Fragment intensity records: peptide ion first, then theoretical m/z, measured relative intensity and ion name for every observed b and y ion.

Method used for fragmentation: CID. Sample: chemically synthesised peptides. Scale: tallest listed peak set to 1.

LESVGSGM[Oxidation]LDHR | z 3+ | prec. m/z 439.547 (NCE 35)
1005.456,"0.01" [b10]
987.468,"0.01" [y9]
890.429,"0.01" [b9]
888.399,"0.01" [y8]
831.378,"0.01" [y7]
777.345,"0.01" [b8]
744.346,"0.01" [y6]
687.324,"0.01" [y5]
630.309,"0.01" [b7]
602.275,"0.11" [y11 2+]
573.288,"0.01" [b6]
571.761,"0.01" [b11 2+]
540.289,"0.01" [y4]
537.753,"1.00" [y10 2+]
494.237,"0.05" [y9 2+]
486.256,"0.01" [b5]
444.703,"0.02" [y8 2+]
429.234,"0.01" [b4]
416.193,"0.01" [y7 2+]
372.677,"0.01" [y6 2+]
344.166,"0.01" [y5 2+]
330.166,"0.01" [b3]
312.178,"0.02" [y2]
270.648,"0.01" [y4 2+]
243.134,"0.14" [b2]
214.106,"0.01" [y3 2+]
175.119,"0.01" [y1]
156.593,"0.01" [y2 2+]

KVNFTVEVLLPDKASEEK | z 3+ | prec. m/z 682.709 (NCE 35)
1456.789,"0.01" [y13]
1357.721,"0.01" [y12]
1355.757,"0.01" [b12]
1228.678,"0.01" [y11]
1143.677,"0.17" [b10]
1129.610,"0.06" [y10]
1030.593,"0.29" [b9]
1016.526,"0.15" [y9]
959.512,"0.62" [y17 2+]
950.507,"0.08" [b17 2+]
917.509,"0.28" [b8]
909.978,"0.58" [y16 2+]
903.442,"1.00" [y8]
885.985,"0.23" [b16 2+]
852.956,"0.09" [y15 2+]
821.464,"0.01" [b15 2+]
818.441,"0.17" [b7]
806.389,"0.05" [y7]
779.422,"0.09" [y14 2+]
777.948,"0.01" [b14 2+]
742.430,"0.01" [b13 2+]
728.898,"0.03" [y13 2+]
691.362,"0.07" [y6]
689.398,"0.03" [b6]
620.869,"0.01" [b11 2+]
614.843,"0.08" [y11 2+]
590.330,"0.02" [b5]
572.342,"0.02" [b10 2+]
565.309,"0.03" [y10 2+]
563.267,"0.05" [y5]
515.800,"0.04" [b9 2+]
508.767,"0.10" [y9 2+]
492.230,"0.03" [y4]
489.282,"0.02" [b4]
459.258,"0.07" [b8 2+]
452.225,"0.29" [y8 2+]
409.724,"0.02" [b7 2+]
405.198,"0.01" [y3]
403.698,"0.01" [y7 2+]
346.185,"0.04" [y6 2+]
345.203,"0.01" [b6 2+]
342.214,"0.02" [b3]
282.137,"0.01" [y5 2+]
276.155,"0.08" [y2]
245.145,"0.01" [b4 2+]
228.171,"0.01" [b2]

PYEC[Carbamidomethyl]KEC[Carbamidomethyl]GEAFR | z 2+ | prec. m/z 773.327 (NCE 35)
1448.593,"0.03" [y11]
1371.534,"0.11" [b11]
1285.530,"0.30" [y10]
1224.466,"0.10" [b10]
1156.487,"0.62" [y9]
1153.429,"0.20" [b9]
1024.386,"0.04" [b8]
996.457,"0.48" [y8]
967.365,"0.12" [b7]
868.362,"1.00" [y7]
807.334,"0.09" [b6]
739.319,"0.68" [y6]
724.800,"0.52" [y11 2+]
686.271,"0.02" [b11 2+]
678.292,"0.28" [b5]
643.269,"0.31" [y10 2+]
579.289,"0.49" [y5]
577.218,"0.01" [b9 2+]
550.197,"0.20" [b4]
522.267,"0.08" [y4]
512.697,"0.01" [b8 2+]
498.732,"0.06" [y8 2+]
484.186,"0.01" [b7 2+]
404.171,"0.01" [b6 2+]
393.224,"0.22" [y3]
390.166,"0.21" [b3]
370.163,"0.01" [y6 2+]
322.187,"0.06" [y2]
261.123,"0.13" [b2]

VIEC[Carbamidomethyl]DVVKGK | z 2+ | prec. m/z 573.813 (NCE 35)
1047.550,"0.03" [y9]
1000.513,"0.04" [b9]
943.492,"0.02" [b8]
934.466,"1.00" [y8]
815.397,"0.12" [b7]
805.424,"0.43" [y7]
716.328,"0.11" [b6]
645.393,"0.15" [y6]
617.260,"0.09" [b5]
530.366,"0.16" [y5]
524.279,"0.43" [y9 2+]
502.233,"0.02" [b4]
500.760,"0.01" [b9 2+]
472.250,"0.01" [b8 2+]
467.737,"0.40" [y8 2+]
431.298,"0.12" [y4]
403.215,"0.05" [y7 2+]
342.202,"0.05" [b3]
332.229,"0.12" [y3]
323.200,"0.01" [y6 2+]
213.160,"0.16" [b2]
204.134,"0.10" [y2]

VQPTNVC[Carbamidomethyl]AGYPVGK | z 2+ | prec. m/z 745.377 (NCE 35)
1343.641,"0.01" [b13]
1286.620,"0.02" [b12]
1262.620,"0.30" [y12]
1187.551,"0.01" [b11]
1165.567,"0.15" [y11]
1090.499,"0.07" [b10]
1064.519,"0.02" [y10]
950.476,"0.06" [y9]
927.435,"0.04" [b9]
870.414,"0.01" [b8]
851.408,"0.05" [y8]
799.377,"0.02" [b7]
695.843,"0.02" [y13 2+]
691.377,"0.09" [y7]
639.346,"0.12" [b6]
631.814,"1.00" [y12 2+]
620.340,"0.02" [y6]
583.287,"0.01" [y11 2+]
563.319,"0.03" [y5]
540.278,"0.02" [b5]
426.235,"0.01" [b4]
426.208,"0.01" [y8 2+]
400.255,"0.07" [y4]
346.192,"0.01" [y7 2+]
325.187,"0.01" [b3]
303.203,"0.01" [y3]
228.134,"0.03" [b2]

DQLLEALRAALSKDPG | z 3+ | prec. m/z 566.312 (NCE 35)
1524.838,"0.01" [b14]
1409.811,"0.01" [b13]
1281.716,"0.01" [b12]
1194.684,"0.01" [b11]
1081.600,"0.07" [b10]
1010.563,"0.02" [b9]
939.526,"0.01" [b8]
811.449,"0.01" [b15 2+]
791.452,"0.02" [y15 2+]
783.425,"0.08" [b7]
762.923,"0.30" [b14 2+]
758.404,"0.16" [y8]
727.422,"0.77" [y14 2+]
705.409,"0.04" [b13 2+]
687.367,"0.08" [y7]
670.880,"0.67" [y13 2+]
641.362,"0.14" [b12 2+]
616.330,"0.47" [y6]
614.338,"0.67" [y12 2+]
599.304,"0.09" [b5]
597.846,"0.35" [b11 2+]
541.304,"1.00" [b10 2+]
514.298,"0.07" [y10 2+]
505.785,"0.41" [b9 2+]
503.246,"0.44" [y5]
470.267,"0.46" [b8 2+]
470.261,"0.46" [b4]
457.756,"0.16" [y9 2+]
416.214,"0.17" [y4]
357.177,"0.09" [b3]
344.187,"0.01" [y7 2+]
308.669,"0.03" [y6 2+]
288.119,"0.03" [y3]
252.127,"0.01" [y5 2+]
244.093,"0.18" [b2]
173.092,"0.04" [y2]

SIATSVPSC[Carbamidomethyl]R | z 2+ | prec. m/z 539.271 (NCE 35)
903.424,"0.02" [b9]
877.420,"0.20" [y8]
806.383,"0.10" [y7]
743.393,"0.01" [b8]
705.335,"0.16" [y6]
656.361,"0.01" [b7]
618.303,"0.16" [y5]
559.309,"0.30" [b6]
519.234,"1.00" [y4]
460.240,"0.06" [b5]
439.213,"0.15" [y8 2+]
422.182,"0.03" [y3]
403.695,"0.01" [y7 2+]
373.208,"0.06" [b4]
353.171,"0.01" [y6 2+]
335.150,"0.01" [y2]
272.160,"0.04" [b3]
201.123,"0.07" [b2]
175.119,"0.03" [y1]

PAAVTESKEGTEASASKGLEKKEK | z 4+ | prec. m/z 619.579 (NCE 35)
1516.713,"0.01" [b16]
1505.817,"0.01" [y14]
1429.681,"0.01" [b15]
1358.643,"0.01" [b14]
1275.727,"0.01" [y12]
1271.611,"0.01" [b13]
1204.690,"0.01" [y11]
1200.574,"0.01" [b12]
1189.624,"0.01" [y23 2+]
1118.587,"0.02" [y21 2+]
1117.658,"0.04" [y10]
1100.576,"0.01" [b22 2+]
1071.532,"0.04" [b11]
1069.053,"0.11" [y20 2+]
1046.620,"0.04" [y9]
1036.529,"0.03" [b21 2+]
1018.529,"0.05" [y19 2+]
972.481,"0.05" [b20 2+]
970.484,"0.02" [b10]
959.588,"0.06" [y8]
954.008,"0.21" [y18 2+]
913.463,"0.02" [b9]
910.492,"0.10" [y17 2+]
907.960,"0.02" [b19 2+]
851.418,"0.03" [b18 2+]
846.444,"0.79" [y16 2+]
831.493,"0.36" [y7]
822.907,"0.05" [b17 2+]
784.420,"0.17" [b8]
781.923,"0.66" [y15 2+]
777.068,"0.33" [b23 3+]
774.472,"0.08" [y6]
758.860,"0.10" [b16 2+]
753.412,"0.14" [y14 2+]
746.060,"0.80" [y21 3+]
715.344,"0.14" [b15 2+]
713.038,"0.68" [y20 3+]
702.888,"0.12" [y13 2+]
691.355,"0.06" [b21 3+]
679.825,"0.12" [b14 2+]
679.355,"0.12" [y19 3+]
661.388,"0.08" [y5]
656.325,"0.08" [b7]
648.657,"0.04" [b20 3+]
638.367,"0.29" [y12 2+]
636.341,"1.00" [y18 3+]
636.309,"1.00" [b13 2+]
607.330,"0.14" [y17 3+]
605.643,"0.04" [b19 3+]
569.293,"0.23" [b6]
567.948,"0.07" [b18 3+]
559.332,"0.10" [y10 2+]
536.269,"0.03" [b11 2+]
532.345,"0.11" [y4]
521.618,"0.06" [y15 3+]
502.611,"0.03" [y14 3+]
480.298,"0.06" [y8 2+]
468.928,"0.04" [y13 3+]
457.235,"0.10" [b9 2+]
440.250,"0.06" [b5]
425.914,"0.04" [y12 3+]
416.250,"0.12" [y7 2+]
404.250,"0.07" [y3]
402.235,"0.02" [y11 3+]
392.714,"0.02" [b8 2+]
387.740,"0.02" [y6 2+]
373.224,"0.01" [y10 3+]
349.545,"0.01" [y9 3+]
339.203,"0.20" [b4]
331.198,"0.01" [y5 2+]
320.534,"0.01" [y8 3+]
277.836,"0.01" [y7 3+]
276.155,"0.06" [y2]
240.134,"0.30" [b3]